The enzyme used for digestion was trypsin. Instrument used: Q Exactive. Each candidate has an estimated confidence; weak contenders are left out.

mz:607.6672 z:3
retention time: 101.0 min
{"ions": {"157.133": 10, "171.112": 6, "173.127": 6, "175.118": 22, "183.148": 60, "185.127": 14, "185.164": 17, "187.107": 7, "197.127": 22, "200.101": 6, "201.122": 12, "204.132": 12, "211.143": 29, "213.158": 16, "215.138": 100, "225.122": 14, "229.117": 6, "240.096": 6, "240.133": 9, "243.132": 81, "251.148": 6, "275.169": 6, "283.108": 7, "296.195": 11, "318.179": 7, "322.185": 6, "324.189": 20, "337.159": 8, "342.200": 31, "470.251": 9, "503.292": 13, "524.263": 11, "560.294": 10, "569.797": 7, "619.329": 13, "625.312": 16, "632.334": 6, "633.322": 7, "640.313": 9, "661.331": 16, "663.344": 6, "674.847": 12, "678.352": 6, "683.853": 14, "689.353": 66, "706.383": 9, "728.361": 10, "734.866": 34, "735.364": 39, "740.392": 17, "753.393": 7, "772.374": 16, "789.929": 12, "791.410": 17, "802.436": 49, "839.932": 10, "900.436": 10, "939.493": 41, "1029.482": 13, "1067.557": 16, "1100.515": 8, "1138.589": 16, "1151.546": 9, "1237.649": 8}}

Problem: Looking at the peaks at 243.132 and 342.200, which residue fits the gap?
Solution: Spacing 99.068 -> valine (V), residue mass 99.068.

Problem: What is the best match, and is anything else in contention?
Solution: ELVLEVAQHLGENTIR [0.99]

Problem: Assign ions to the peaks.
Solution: a2 = 215.138; b2 = 243.132; y6 = 689.353; y7 = 802.436; y8 = 939.493; b3 = 342.200; y1 = 175.118; b3-H2O = 324.189; y13^2 = 740.392; internal-LV-CO = 185.164; y10 = 1138.589; internal-LV = 213.158; y9 = 1067.557; b2-H2O = 225.122; y12^2 = 683.853; y11^2 = 619.329; y4 = 503.292; y12-H2O^2 = 674.847; internal-EV-CO = 201.122; y14^2 = 789.929; y8^2 = 470.251; y11 = 1237.649; internal-AQH = 337.159; y10^2 = 569.797; internal-VA = 171.112; internal-EV = 229.117; internal-AQ = 200.101; y5 = 632.334; internal-HL = 251.148

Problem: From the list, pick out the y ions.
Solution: y1, y4, y5, y6, y7, y8, y9, y10, y11, y12, y13 and y14.

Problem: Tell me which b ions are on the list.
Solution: b2 and b3.

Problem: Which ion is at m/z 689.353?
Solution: m/z: 689.353 | Ion: y6 | Description: the last 6 residues (GENTIR), charge 1+

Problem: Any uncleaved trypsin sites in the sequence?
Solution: No.